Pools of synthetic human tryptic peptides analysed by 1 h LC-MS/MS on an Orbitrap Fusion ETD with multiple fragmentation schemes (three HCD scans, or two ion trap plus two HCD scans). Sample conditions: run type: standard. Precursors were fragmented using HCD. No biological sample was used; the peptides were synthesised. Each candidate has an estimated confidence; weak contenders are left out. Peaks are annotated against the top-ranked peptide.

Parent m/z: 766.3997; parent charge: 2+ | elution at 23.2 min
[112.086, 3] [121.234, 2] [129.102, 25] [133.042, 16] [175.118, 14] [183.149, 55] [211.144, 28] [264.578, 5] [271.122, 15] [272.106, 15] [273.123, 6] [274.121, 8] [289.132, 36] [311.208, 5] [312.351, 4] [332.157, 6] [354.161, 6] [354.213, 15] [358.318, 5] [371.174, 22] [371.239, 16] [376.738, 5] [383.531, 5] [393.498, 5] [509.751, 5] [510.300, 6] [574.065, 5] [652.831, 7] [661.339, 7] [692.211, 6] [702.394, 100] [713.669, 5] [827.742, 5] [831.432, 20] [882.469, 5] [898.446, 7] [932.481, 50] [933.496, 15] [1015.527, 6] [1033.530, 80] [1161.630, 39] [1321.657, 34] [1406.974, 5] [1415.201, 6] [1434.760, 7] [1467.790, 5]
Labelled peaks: 702.394 [y6], 1033.530 [y9], 183.149 [a2], 932.481 [y8], 1161.630 [y10], 289.132 [int(C(cam)K)], 1321.657 [y11], 211.144 [b2], 371.174 [b3], 831.432 [y7], 133.042 [immonium C(cam)], 371.239 [y3], 354.213 [y3-NH3], 175.118 [y1], 274.121 [int(IC(cam))], 661.339 [y11++], 1434.760 [y12], 1015.527 [y9-H2O], 112.086 [immonium R-NH3]
Assignment: PIC(cam)KTTEPYAPVR (prob. 0.99)
Mods: carbamidomethylation on C3; Precursor mass error: -1.0 ppm; Cleavages seen: 9 of 12; Neutral mass: 1530.785 Da